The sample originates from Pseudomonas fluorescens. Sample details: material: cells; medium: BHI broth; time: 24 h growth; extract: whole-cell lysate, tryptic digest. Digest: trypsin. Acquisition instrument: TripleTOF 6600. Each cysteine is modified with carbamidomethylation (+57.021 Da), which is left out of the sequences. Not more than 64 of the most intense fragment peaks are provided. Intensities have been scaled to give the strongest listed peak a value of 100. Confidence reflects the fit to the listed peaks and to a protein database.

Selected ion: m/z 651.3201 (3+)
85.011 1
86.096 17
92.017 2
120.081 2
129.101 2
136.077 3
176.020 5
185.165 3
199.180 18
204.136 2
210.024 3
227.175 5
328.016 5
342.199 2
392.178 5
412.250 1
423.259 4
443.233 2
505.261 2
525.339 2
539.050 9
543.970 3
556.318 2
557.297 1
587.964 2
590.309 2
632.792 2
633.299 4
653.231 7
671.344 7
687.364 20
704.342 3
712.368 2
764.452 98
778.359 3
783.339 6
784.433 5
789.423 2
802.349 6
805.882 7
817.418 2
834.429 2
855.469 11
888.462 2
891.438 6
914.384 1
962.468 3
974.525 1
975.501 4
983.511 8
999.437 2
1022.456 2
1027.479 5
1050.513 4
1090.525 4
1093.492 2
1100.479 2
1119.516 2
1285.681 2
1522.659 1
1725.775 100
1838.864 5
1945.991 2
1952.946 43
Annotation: 204.14 [y2 +GK], 633.30 [y5 +WQD], 704.34 [y6 +A], 817.42 [y7 +L], 888.46 [y8 +A], 975.50 [y9 +S], 805.88 [y15 2+], 1725.78 [y16 +D], 1838.86 [y17 +I], 227.18 [b2 +LI], 342.20 [b3 +D], 129.10 [y1-H2O], 199.18 [a2], 86.10 [imm(L/I)]
Peptide: LIDGNEPTHSALAWQDGK [very high]
Modifications: none | Molecular formula: C85H130N24O29 | Matched intensity: 35% | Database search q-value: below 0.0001 | Source protein: N-acetyltransferase domain-containing protein (PS683_01941, A0A5E6MSH4) | Measured neutral mass: 1950.938 Da